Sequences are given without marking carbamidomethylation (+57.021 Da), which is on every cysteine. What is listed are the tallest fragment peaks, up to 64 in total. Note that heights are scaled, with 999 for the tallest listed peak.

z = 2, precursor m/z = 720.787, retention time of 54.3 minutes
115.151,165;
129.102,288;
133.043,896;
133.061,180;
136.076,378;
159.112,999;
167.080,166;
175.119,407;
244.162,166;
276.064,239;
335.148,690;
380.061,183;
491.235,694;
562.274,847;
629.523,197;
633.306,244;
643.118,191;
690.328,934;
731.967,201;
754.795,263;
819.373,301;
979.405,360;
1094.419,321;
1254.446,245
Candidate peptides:
* SVCDCEGAAGVCR [0.99]
PTMs: only the fixed ones | Elemental formula: C53H89N19O22S3 | Calculated monoisotopic mass: 1439.5592 Da | Share of listed intensity explained: 75% | Source protein: Cadherin-1 (CDH1, P12830) | Position in protein: 684-696 | Order not shown by the fragments: S1-V2, G10-V11
Assignments: a2 = 159.11, y7 = 690.33, immonium C(cam) = 133.04, y5 = 562.27, y4 = 491.24, y2 = 335.15, y1 = 175.12, y9 = 979.41, y10 = 1094.42, y8 = 819.37, y11 = 1254.45, y6 = 633.31, internal-CD = 276.06

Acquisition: Sample source (organism): Homo sapiens. Recorded for this sample: strain: primary erythroid progenitor (CFU-E) cells; material: whole cell lysate; clinical group: healthy donor; treatment: unstimulated, growth factor deprived; method: label-free LC-MS/MS, Q Exactive. Acquired with HCD fragmentation.